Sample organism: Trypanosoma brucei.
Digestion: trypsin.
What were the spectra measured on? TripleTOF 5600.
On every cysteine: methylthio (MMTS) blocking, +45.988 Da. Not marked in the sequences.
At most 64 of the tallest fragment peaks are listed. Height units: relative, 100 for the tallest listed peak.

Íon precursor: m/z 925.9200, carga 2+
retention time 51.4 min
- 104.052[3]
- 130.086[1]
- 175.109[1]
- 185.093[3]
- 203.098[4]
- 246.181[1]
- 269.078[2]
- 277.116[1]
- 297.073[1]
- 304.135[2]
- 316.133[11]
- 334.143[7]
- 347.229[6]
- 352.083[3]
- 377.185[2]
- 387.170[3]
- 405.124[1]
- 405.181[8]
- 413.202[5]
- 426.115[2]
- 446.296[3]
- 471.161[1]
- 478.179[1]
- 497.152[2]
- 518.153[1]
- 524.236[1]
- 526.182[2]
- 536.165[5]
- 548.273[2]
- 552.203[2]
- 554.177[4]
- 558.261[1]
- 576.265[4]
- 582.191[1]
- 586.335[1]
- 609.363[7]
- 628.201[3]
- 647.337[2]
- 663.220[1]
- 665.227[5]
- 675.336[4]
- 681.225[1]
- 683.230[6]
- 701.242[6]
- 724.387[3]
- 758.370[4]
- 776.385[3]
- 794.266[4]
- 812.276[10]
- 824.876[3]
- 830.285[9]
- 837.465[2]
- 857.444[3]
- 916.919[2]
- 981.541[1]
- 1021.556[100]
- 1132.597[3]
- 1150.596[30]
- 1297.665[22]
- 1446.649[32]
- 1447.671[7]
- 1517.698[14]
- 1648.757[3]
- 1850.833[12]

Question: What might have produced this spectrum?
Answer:
#1 TTMACFEPSLDYVTVK, probability 0.99

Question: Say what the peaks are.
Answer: {"M immonium": 104.052, "y1-NH3": 130.086, "a2": 175.109, "b2-H2O": 185.093, "b2": 203.098, "y2": 246.181, "internal CF-CO": 269.078, "internal FE": 277.116, "internal CF": 297.073, "internal TMA": 304.135, "b3-H2O": 316.133, "b3": 334.143, "y3": 347.229, "internal MAC": 352.083, "a4": 377.185, "b4-H2O": 387.170, "b4": 405.181, "internal PSLD": 413.202, "internal CFE": 426.115, "y4": 446.296, "internal ACFE": 497.152, "a5": 526.182, "b5-H2O": 536.165, "b5": 554.177, "internal PSLDY": 576.265, "y5": 609.363, "internal PSLDYV": 675.336, "b6-H2O": 683.230, "b6": 701.242, "y6": 724.387, "b7-H2O": 812.276, "y14 2+": 824.876, "b7": 830.285, "y7": 837.465, "prec-H2O 2+": 916.919, "y9": 1021.556, "y10-H2O": 1132.597, "y10": 1150.596, "y11": 1297.665, "y12": 1446.649, "y12 M+1": 1447.671, "y13": 1517.698, "y14": 1648.757, "prec": 1850.833}